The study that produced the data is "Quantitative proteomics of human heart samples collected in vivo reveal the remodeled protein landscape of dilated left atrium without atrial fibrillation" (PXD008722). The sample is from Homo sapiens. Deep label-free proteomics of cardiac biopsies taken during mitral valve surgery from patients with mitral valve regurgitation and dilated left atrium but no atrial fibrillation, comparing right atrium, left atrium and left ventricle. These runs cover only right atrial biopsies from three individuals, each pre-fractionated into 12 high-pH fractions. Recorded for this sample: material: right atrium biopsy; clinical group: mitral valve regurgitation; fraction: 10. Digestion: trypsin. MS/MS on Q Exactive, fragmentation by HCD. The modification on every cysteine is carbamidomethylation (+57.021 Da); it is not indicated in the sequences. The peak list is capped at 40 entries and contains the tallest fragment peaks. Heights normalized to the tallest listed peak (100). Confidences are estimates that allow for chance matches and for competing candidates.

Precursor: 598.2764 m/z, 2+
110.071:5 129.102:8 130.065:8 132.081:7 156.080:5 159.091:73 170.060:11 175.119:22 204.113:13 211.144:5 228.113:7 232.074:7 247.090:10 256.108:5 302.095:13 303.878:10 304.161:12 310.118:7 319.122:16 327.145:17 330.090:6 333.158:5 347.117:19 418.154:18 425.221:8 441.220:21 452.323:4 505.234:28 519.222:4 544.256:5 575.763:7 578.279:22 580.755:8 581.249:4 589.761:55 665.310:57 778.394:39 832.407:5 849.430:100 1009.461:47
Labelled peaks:
immonium H: 110.071
immonium W: 159.091
y1: 175.119
int(CA): 232.074
y2: 304.161
a2: 319.122
y5²⁺: 333.158
b2: 347.117
b3: 418.154
y7²⁺: 425.221
y3: 441.220
y8²⁺: 505.234
y4: 578.279
parent-NH3²⁺: 589.761
y5: 665.310
y6: 778.394
y7-NH3: 832.407
y7: 849.430
y8: 1009.461
Sequence: WCALSHHER (prob. 99%)
Theoretical neutral mass: 1194.5353 Da
Precursor error: +2.5 ppm
Matched intensity: 77%
Bond coverage: 8 of 8
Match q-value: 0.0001
From protein: Serotransferrin (TF, P02787)
Species: Homo sapiens
Neutral mass: 1194.538 Da
Stretches of unproven order: none